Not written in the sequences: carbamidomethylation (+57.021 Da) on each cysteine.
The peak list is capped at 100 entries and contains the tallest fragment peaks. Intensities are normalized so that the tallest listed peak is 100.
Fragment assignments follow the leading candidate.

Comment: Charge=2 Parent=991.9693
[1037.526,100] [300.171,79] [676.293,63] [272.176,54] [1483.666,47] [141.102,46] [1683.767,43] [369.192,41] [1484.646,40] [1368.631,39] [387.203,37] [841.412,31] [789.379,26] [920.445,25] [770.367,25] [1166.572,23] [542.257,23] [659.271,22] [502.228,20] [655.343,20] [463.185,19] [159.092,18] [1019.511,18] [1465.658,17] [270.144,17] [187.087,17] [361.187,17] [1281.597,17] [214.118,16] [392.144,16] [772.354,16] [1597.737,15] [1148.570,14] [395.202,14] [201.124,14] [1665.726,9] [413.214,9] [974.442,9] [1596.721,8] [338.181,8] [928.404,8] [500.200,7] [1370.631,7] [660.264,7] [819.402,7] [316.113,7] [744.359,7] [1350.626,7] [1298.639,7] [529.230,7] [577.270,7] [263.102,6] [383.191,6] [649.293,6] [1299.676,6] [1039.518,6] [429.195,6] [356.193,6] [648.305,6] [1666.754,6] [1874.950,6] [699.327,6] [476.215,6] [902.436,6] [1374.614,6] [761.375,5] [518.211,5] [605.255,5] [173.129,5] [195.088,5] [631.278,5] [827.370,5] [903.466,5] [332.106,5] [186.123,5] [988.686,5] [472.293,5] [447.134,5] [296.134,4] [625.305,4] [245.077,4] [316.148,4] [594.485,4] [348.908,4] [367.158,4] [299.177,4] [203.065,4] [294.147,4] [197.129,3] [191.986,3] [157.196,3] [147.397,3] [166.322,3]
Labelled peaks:
* 356.19 = y3
* 413.21 = y4
* 542.26 = y5
* 655.34 = y6
* 770.37 = y7
* 841.41 = y8
* 1037.53 = y10
* 1166.57 = y11
* 1281.60 = y12
* 1368.63 = y13
* 1483.67 = y14
* 1596.72 = y15
* 1683.77 = y16
* 300.17 = b2
* 387.20 = b3
* 201.12 = y2-H2O
* 338.18 = y3-H2O
* 395.20 = y4-H2O
* 1019.51 = y10-H2O
* 1148.57 = y11-H2O
* 1350.63 = y13-H2O
* 1465.66 = y14-H2O
* 369.19 = b3-H2O
* 928.40 = b8-H2O
* 272.18 = a2
* 195.09 = internal-GH
* 197.13 = internal-PV
* 203.07 = internal-DS
* 245.08 = internal-DE
* 296.13 = internal-GHT
* 316.15 = internal-SLD
* 332.11 = internal-SDE
* 383.19 = internal-PVAD
* 429.20 = internal-ADIE
* 447.13 = internal-DSDE
* 502.23 = internal-WSLD
* 159.09 = imm W
* 1597.74 = y15 isotope
Suggested sequence: LWSLDSDEPVADIEGHTV - 0.99
Modifications: none
Chemical formula: C87H131N21O32
Calculated mass: 1981.9269 Da
Precursor mass error: -1.4 ppm
Share of listed intensity explained: 58%
Taxon: Homo sapiens
Residues whose order the peaks leave open: L1-W2, P9-V10, H16-V18

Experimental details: Sampled organism(s): Homo sapiens. MS/MS fragmentation: HCD.